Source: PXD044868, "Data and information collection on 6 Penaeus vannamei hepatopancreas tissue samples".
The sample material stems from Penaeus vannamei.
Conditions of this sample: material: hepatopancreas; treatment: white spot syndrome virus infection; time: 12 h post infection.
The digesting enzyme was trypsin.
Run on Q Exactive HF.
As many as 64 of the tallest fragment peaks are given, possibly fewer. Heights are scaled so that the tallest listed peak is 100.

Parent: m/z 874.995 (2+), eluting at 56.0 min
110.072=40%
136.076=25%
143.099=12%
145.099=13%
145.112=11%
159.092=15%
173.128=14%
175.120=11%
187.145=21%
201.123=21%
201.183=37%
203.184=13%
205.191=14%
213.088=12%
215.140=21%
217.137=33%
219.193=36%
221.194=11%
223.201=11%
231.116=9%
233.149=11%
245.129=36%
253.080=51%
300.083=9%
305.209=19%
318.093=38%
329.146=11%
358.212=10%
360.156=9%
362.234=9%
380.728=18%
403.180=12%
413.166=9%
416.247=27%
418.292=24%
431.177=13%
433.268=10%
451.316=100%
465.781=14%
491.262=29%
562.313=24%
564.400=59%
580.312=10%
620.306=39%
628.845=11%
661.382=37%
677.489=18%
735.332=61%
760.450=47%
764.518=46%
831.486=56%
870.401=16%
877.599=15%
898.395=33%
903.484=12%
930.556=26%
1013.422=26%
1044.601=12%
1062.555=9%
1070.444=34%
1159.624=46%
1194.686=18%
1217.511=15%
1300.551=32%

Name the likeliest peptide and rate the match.
[iTRAQ8plex]-GAEVVAVNDPFITL (high)

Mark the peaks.
y2-H2O	215.140
y2	233.149
b1	362.234
b2	433.268
b3	562.313
b4	661.382
b5	760.450
b6	831.486
b7	930.556
b8	1044.601
b9	1159.624